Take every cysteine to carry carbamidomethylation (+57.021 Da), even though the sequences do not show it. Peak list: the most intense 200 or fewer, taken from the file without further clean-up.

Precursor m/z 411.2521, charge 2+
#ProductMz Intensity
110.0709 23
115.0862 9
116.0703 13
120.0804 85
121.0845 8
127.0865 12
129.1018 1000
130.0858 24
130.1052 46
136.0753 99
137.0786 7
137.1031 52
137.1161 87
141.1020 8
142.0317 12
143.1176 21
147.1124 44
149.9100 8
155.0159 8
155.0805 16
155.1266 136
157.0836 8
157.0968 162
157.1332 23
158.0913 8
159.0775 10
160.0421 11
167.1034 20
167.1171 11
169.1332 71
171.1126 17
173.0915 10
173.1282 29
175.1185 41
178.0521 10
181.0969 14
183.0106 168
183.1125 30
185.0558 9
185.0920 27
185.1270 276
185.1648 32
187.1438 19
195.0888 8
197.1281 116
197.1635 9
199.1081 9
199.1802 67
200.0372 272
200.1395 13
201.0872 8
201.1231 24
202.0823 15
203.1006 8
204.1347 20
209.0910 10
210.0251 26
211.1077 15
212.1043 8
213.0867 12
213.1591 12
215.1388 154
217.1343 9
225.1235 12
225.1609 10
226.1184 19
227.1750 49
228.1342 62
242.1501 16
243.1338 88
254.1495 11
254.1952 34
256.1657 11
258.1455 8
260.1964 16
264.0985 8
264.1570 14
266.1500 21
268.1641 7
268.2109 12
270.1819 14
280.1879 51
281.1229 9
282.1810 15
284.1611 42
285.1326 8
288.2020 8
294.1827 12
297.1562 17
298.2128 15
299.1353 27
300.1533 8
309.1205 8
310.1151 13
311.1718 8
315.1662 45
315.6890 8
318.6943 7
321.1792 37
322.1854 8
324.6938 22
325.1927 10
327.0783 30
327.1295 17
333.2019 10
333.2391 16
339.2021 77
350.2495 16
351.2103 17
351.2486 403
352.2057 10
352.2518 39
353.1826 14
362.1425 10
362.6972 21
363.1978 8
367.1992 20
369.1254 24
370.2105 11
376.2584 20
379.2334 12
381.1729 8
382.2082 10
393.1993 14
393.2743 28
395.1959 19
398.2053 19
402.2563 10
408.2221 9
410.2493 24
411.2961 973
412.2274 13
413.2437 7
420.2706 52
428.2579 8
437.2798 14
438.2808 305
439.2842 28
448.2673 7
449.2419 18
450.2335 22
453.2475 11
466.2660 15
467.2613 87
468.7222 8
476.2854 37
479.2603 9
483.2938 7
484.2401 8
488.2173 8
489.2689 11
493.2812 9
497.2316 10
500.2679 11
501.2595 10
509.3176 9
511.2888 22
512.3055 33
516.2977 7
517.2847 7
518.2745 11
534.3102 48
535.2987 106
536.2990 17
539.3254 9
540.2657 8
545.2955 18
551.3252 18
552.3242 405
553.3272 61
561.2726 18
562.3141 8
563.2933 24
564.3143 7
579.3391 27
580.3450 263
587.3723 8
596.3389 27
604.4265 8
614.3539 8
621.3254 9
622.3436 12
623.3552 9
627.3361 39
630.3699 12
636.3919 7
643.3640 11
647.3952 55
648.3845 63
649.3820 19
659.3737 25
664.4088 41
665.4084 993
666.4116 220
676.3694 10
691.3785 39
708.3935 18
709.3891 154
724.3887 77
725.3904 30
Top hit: GVLNSPVK[Label:13C(6)15N(2)] [99%]
Formula: C30[13C]6H64N8[15N]2O11; Theoretical neutral mass: 820.4898 Da; Mass error: -0.2 ppm; Share of listed intensity explained: 49%; Protein match: Protein transport protein Sec24C (SEC24C, P53992); Residues: 858-865; Organism: Homo sapiens; Measured neutral mass: 820.490 Da; Residues the ladder does not order: G1-V2
Labelled peaks:
ion	m/z
a(2)	129.1018
y(6)	665.4084
y(5)	552.3242
y(3)	351.2486
y(4)	438.2808
y(6) isotope	666.4116
b(2)	157.0968
y(1)	155.1266
internal-PV	197.1281
y(5)-NH3	535.2987
y(1)-H2O	137.1161
internal-PV-CO	169.1332
y(6)-NH3	648.3845
internal-LN	228.1342
y(5) isotope	553.3272
y(6)-H2O	647.3952
y(4)-H2O	420.2706
y(5)-H2O	534.3102
a(2) isotope	130.1052
internal-LNS	315.1662
internal-SPV	284.1611
y(3) isotope	352.2518
y(2)	254.1952
internal-VL-CO	185.1648
y(4) isotope	439.2842
internal-NSP	299.1353
internal-SP	185.0920
y(6)-NH3 2+	324.6938
internal-SPV-H2O	266.1500
b(4)-NH3	367.1992
internal-NSPV	398.2053
y(6)-NH3 isotope	649.3820
internal-LNS-H2O	297.1562
y(5)-NH3 isotope	536.2990
y(3)-H2O	333.2391
internal-NS	202.0823
b(3)	270.1819
internal-LN-CO	200.1395
internal-VL	213.1591
b(5)-H2O	453.2475
y(6)-NH3 2+ isotope	325.1927
internal-NSP-H2O	281.1229

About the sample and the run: The sample comes from Homo sapiens. Sample conditions: strain: PC-3; material: cells; extract: streptavidin pull-down of APEX-biotinylated proteins; silac mix: light empty-vector APEX control and heavy APEX-G3BP1. Proteins were subjected to digestion with trypsin. Fragmentation: HCD; instrument: Orbitrap Fusion Lumos.